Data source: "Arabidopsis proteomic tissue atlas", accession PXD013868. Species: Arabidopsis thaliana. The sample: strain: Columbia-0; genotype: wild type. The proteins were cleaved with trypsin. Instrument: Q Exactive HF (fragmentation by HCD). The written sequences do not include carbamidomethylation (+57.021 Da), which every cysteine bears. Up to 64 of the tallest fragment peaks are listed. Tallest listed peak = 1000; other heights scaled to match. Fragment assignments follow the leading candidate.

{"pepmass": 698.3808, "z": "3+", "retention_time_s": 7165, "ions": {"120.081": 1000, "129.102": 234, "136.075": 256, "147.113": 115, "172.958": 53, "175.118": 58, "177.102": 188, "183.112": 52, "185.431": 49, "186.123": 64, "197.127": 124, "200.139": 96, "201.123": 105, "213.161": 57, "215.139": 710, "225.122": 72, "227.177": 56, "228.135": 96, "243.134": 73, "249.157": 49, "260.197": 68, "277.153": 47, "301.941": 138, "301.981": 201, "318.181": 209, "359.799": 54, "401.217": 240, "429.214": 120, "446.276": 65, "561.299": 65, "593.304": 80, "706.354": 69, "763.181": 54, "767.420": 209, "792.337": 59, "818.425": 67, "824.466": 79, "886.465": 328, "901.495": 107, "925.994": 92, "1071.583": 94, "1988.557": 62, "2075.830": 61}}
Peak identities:
147.113,y1+ +K
260.197,y2+ +L
446.276,y3+ +W
561.299,y4+ +D
886.465,y7+ +PLD
1071.583,y9+ +GK
767.420,y13++
243.134,b2+ +EI
129.102,y1-H2O+
225.122,b2-H2O+
429.214,b4-H2O+
215.139,a2+
183.112,int(SI-H2O)
186.123,int(GK)
201.123,int(SI)
213.161,int(IV)
318.181,int(IGF)
120.081,imm(F)
136.075,imm(Y)
Interpretation: EIGFIVYSIGKPLDDWLK
Confidence: very likely, 90%
Modifications: none
Chemical formula: C101H153N21O27
Bonds covered: 8 of 17
Neutral mass: 2092.121 Da